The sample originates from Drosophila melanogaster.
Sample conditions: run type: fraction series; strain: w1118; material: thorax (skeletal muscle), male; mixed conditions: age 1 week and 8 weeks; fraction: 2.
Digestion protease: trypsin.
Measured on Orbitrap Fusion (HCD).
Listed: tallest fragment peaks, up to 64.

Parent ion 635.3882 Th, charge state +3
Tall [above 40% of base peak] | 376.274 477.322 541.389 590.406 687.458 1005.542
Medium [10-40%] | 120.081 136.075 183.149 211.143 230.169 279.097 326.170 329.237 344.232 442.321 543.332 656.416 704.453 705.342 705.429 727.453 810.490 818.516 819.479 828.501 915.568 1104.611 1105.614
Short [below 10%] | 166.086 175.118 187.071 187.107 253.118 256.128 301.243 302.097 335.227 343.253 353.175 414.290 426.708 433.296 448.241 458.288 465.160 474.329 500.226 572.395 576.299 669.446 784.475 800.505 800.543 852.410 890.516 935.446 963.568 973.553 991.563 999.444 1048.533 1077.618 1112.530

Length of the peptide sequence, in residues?
13 residues in total.

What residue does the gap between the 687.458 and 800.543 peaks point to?
Spacing 113.085 -> leucine or isoleucine (L/I), residue mass 113.084.

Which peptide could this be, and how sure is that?
1. (tmt)-VLVYDADVLPLTK(tmt), probability 99%

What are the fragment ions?
376.274 = y1 | 477.322 = y2 | 590.406 = y3 | 687.458 = y4 | 344.232 = y4^2 | 800.543 = y5 | 329.237 = b1 | 442.321 = b2 | 541.389 = b3 | 704.453 = b4 | 819.479 = b5 | 890.516 = b6 | 1005.542 = b7 | 1104.611 = b8 | 572.395 = y3-H2O | 669.446 = y4-H2O | 335.227 = y4-H2O^2 | 301.243 = a1 | 183.149 = internal-LP-CO | 187.071 = internal-DA | 211.143 = internal-LP | 279.097 = internal-YD | 302.097 = internal-DAD | 465.160 = internal-YDAD | 136.075 = imm(Y) | 230.169 = cleaved tag | 1105.614 = b8 M+1

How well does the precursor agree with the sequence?
The error is -0.4 ppm relative to the theoretical m/z of 635.3885.

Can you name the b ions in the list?
b1, b2, b3, b4, b5, b6, b7 and b8.

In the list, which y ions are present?
y1, y2, y3, y4 and y5.